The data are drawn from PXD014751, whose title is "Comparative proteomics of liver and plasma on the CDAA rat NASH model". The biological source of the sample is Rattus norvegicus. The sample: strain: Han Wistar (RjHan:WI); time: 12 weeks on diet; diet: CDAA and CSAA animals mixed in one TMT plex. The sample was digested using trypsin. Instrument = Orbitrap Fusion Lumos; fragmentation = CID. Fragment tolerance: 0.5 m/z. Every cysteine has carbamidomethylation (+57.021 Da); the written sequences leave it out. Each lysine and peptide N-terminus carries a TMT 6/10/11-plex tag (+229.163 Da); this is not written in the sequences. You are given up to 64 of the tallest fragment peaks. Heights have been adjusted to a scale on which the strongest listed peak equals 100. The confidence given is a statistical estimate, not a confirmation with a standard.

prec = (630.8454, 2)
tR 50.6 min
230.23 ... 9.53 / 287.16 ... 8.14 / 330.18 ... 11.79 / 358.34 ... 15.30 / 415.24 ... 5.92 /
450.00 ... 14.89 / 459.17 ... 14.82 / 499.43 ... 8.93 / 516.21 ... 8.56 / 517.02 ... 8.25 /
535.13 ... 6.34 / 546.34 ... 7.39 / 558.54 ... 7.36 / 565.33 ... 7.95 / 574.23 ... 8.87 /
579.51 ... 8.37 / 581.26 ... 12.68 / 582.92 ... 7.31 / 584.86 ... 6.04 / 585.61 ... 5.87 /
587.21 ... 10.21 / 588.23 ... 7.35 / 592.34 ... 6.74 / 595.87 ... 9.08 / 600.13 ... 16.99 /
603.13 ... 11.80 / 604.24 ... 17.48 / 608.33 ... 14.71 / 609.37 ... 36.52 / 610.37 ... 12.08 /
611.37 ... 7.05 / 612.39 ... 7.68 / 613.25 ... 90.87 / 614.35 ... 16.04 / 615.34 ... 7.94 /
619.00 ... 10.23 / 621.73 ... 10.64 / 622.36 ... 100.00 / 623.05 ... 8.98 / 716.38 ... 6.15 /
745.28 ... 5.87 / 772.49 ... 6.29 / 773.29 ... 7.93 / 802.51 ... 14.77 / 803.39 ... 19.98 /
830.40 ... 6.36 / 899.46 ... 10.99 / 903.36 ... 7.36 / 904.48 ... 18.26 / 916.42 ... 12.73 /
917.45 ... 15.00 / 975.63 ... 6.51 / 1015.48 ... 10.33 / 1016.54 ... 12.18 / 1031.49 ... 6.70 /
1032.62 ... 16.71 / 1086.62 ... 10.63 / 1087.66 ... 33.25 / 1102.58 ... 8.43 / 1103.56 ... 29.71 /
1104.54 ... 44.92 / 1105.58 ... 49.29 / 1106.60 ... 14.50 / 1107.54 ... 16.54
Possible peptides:
- GATGAQGGSVAR, confident, 99%
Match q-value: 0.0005; Termini: one end was not made by the enzyme
Ion assignments:
230.23 ... 9.53 [?] / 287.16 ... 8.14 [b1] / 330.18 ... 11.79 [a2] / 358.34 ... 15.30 [b2] / 415.24 ... 5.92 [y4-NH3] /
450.00 ... 14.89 [?] / 459.17 ... 14.82 [b3] / 499.43 ... 8.93 [?] / 516.21 ... 8.56 [b4] / 517.02 ... 8.25 [?] /
535.13 ... 6.34 [?] / 546.34 ... 7.39 [y6] / 558.54 ... 7.36 [?] / 565.33 ... 7.95 [?] / 574.23 ... 8.87 [?] /
579.51 ... 8.37 [?] / 581.26 ... 12.68 [?] / 582.92 ... 7.31 [?] / 584.86 ... 6.04 [?] / 585.61 ... 5.87 [?] /
587.21 ... 10.21 [b5] / 588.23 ... 7.35 [?] / 592.34 ... 6.74 [?] / 595.87 ... 9.08 [?] / 600.13 ... 16.99 [?] /
603.13 ... 11.80 [?] / 604.24 ... 17.48 [?] / 608.33 ... 14.71 [?] / 609.37 ... 36.52 [?] / 610.37 ... 12.08 [?] /
611.37 ... 7.05 [?] / 612.39 ... 7.68 [?] / 613.25 ... 90.87 [?] / 614.35 ... 16.04 [?] / 615.34 ... 7.94 [?] /
619.00 ... 10.23 [?] / 621.73 ... 10.64 [parent-H2O++] / 622.36 ... 100.00 [?] / 623.05 ... 8.98 [?] / 716.38 ... 6.15 [?] /
745.28 ... 5.87 [y8] / 772.49 ... 6.29 [b7] / 773.29 ... 7.93 [?] / 802.51 ... 14.77 [y9] / 803.39 ... 19.98 [?] /
830.40 ... 6.36 [?] / 899.46 ... 10.99 [b9-NH3] / 903.36 ... 7.36 [y10] / 904.48 ... 18.26 [?] / 916.42 ... 12.73 [b9] /
917.45 ... 15.00 [?] / 975.63 ... 6.51 [?] / 1015.48 ... 10.33 [b10] / 1016.54 ... 12.18 [?] / 1031.49 ... 6.70 [?] /
1032.62 ... 16.71 [?] / 1086.62 ... 10.63 [b11] / 1087.66 ... 33.25 [?] / 1102.58 ... 8.43 [?] / 1103.56 ... 29.71 [?] /
1104.54 ... 44.92 [?] / 1105.58 ... 49.29 [?] / 1106.60 ... 14.50 [?] / 1107.54 ... 16.54 [?]